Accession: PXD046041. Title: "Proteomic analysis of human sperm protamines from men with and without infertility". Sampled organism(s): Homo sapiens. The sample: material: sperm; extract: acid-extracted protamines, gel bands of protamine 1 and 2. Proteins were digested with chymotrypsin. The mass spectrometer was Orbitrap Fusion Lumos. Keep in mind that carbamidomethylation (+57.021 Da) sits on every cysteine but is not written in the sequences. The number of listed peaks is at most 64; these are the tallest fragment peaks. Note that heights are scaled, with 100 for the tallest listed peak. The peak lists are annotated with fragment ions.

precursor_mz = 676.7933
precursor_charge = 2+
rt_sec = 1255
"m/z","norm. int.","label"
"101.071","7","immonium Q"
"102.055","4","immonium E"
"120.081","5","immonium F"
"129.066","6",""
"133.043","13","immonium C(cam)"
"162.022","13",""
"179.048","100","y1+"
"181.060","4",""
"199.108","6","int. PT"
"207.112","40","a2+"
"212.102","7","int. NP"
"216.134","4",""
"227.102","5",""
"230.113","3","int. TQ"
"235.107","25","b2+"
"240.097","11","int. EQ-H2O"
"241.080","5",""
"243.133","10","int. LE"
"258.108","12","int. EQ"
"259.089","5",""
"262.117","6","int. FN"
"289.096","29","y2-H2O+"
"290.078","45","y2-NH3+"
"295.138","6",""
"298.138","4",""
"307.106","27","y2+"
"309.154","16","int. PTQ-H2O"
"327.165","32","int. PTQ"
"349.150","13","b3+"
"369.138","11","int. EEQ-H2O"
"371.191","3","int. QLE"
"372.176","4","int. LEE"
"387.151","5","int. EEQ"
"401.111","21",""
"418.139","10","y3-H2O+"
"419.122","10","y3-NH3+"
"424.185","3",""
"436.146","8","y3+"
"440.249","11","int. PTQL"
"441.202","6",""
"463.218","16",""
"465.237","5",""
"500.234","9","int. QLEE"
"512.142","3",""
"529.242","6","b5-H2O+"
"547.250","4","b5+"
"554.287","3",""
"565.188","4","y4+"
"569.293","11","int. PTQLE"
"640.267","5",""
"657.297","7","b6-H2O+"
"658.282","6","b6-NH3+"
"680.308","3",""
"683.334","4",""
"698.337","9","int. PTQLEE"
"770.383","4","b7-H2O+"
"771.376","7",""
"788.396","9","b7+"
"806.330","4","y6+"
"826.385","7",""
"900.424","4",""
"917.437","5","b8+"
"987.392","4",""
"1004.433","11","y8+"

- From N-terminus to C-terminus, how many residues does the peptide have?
  11 residues long.

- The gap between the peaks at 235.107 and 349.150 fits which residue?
  A difference of 114.043 is observed; it matches asparagine (N), residue mass 114.043.

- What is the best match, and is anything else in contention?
  SFNPTQLEEQC [0.99]

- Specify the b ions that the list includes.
  b2, b3, b5, b7 and b8.

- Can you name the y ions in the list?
  y1, y2, y3, y4, y6 and y8.

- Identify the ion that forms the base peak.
  At m/z 179.048: y1+, corresponding to the last residue (C), charge 1+.

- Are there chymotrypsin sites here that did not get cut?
  2, after F2 and L7.